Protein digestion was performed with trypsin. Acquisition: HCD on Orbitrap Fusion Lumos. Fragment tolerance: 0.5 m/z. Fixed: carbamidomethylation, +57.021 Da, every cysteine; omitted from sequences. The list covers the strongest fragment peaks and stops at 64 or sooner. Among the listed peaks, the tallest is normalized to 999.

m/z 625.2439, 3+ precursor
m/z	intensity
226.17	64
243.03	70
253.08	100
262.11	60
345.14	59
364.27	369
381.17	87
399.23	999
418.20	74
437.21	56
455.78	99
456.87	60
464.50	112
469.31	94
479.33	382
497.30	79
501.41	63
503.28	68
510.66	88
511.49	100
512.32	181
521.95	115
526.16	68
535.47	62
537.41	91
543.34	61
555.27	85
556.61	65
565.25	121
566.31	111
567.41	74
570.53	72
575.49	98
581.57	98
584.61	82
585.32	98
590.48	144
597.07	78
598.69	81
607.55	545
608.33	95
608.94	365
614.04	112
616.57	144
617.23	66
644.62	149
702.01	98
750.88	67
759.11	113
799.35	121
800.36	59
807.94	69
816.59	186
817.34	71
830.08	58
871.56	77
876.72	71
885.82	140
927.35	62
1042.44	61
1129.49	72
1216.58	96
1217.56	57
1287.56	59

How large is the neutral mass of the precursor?
M = (m/z − 1.00728) × 3 = 1872.710 Da.

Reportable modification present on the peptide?
No modification to report.

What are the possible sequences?
- NQDNDASSDQDEHNER	99%

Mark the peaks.
226.17	b2-NH3
243.03	b2
418.20	y3
464.50	y7++
521.95	y8++
555.27	y4
565.25	y9++
608.94	y10++
644.62	y11++
702.01	y12++
759.11	y13++
799.35	y6
800.36	y6 13C
816.59	y14++
927.35	y7
1042.44	y8
1129.49	y9
1216.58	y10
1217.56	y10 13C
1287.56	y11

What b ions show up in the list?
b2.